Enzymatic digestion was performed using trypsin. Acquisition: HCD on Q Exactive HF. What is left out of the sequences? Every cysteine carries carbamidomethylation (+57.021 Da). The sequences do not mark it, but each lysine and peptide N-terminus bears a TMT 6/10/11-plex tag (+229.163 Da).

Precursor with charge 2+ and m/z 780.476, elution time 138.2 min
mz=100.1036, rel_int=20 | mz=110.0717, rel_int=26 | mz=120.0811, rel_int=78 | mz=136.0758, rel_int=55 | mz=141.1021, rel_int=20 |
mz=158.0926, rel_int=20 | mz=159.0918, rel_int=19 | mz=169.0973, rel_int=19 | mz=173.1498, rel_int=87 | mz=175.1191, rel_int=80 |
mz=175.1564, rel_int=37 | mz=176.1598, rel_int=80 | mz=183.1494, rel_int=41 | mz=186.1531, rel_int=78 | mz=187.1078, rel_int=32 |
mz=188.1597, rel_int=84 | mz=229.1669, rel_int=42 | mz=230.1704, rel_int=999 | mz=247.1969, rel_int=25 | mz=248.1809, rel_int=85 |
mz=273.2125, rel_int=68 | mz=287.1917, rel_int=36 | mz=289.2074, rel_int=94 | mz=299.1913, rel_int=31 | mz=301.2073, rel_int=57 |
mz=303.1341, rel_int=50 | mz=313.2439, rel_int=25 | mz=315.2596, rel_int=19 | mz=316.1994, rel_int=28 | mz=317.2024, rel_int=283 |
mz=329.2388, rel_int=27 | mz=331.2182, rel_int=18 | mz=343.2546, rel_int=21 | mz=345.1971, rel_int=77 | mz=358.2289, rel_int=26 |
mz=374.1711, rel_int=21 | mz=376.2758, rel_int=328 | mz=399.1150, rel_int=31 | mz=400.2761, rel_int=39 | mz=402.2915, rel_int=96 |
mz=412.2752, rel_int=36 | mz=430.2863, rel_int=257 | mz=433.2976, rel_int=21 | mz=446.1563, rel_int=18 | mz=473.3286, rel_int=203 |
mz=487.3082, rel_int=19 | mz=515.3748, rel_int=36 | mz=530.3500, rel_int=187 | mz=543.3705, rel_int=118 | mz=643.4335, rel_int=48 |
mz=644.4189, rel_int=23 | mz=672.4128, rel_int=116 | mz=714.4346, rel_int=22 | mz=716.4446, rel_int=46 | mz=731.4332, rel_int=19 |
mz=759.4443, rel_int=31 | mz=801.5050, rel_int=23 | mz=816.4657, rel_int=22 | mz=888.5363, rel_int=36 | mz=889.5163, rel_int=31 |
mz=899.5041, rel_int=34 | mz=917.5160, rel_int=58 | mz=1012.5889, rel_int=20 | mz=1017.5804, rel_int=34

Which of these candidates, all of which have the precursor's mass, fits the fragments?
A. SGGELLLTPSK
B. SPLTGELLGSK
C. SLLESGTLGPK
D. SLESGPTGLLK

SLLESGTLGPK, candidate C. Matched ions (b and y): 2 for A, 2 for B, 14 for C and 3 for D.

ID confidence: 99%
Labelled peaks: y1 at 376.2758; y2 at 473.3286; y3 at 530.3500; y4 at 643.4335; y6 at 801.5050; y7 at 888.5363; y8 at 1017.5804; b1 at 317.2024; b2 at 430.2863; b3 at 543.3705; b4 at 672.4128; b5 at 759.4443; b6 at 816.4657; b7 at 917.5160; b2-H2O at 412.2752; b7-H2O at 899.5041; b8-H2O at 1012.5889; a1 at 289.2074; a2 at 402.2915; a3 at 515.3748; a4 at 644.4189; a7 at 889.5163; tag ion at 230.1704